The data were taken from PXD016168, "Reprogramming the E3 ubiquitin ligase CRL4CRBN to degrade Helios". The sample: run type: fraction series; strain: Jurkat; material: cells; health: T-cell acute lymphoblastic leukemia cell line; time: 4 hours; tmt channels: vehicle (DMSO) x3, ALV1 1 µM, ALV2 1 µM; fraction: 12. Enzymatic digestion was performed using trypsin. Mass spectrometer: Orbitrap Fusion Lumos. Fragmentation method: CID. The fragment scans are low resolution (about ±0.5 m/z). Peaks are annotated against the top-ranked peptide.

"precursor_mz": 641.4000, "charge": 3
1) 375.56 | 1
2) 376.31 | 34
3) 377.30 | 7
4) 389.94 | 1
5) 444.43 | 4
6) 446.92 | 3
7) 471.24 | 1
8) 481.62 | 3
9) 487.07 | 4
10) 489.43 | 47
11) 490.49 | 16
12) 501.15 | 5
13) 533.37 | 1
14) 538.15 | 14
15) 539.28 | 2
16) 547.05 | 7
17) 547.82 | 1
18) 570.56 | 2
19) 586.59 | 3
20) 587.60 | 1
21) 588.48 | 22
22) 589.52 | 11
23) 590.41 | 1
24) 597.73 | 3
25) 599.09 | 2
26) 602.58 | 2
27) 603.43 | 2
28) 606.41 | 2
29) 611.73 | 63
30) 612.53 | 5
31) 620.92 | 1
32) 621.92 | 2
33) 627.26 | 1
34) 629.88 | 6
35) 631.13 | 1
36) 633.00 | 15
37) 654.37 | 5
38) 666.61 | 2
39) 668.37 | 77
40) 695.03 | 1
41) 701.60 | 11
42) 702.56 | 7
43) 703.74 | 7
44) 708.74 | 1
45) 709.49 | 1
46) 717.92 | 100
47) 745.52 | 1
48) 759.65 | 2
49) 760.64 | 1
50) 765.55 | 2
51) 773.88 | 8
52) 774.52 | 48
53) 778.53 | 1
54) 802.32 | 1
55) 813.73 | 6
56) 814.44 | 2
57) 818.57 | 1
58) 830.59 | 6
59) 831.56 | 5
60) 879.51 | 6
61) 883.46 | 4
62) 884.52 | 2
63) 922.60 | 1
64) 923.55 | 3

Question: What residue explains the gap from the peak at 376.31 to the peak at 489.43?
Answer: The separation is 113.12, consistent with leucine or isoleucine (L/I) at residue mass 113.08.

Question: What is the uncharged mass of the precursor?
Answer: Result 1921.178 Da; calc: (m/z − 1.00728) × 3.

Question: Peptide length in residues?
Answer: Number of residues: 13.

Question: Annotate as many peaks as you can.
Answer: 376.31 (y1) | 489.43 (y2) | 588.48 (y3) | 701.60 (y4) | 830.59 (y5) | 446.92 (b6^2) | 547.05 (b8^2) | 611.73 (b9^2) | 668.37 (b10^2) | 538.15 (b8-18^2) | 773.88 (b12^2 or y12-18^2) | 377.30 (y1 iso1) | 589.52 (y3 iso1)

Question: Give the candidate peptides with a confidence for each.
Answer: [TMT6plex]-QHGILNSLEIVLK[TMT6plex]
P(correct): 99%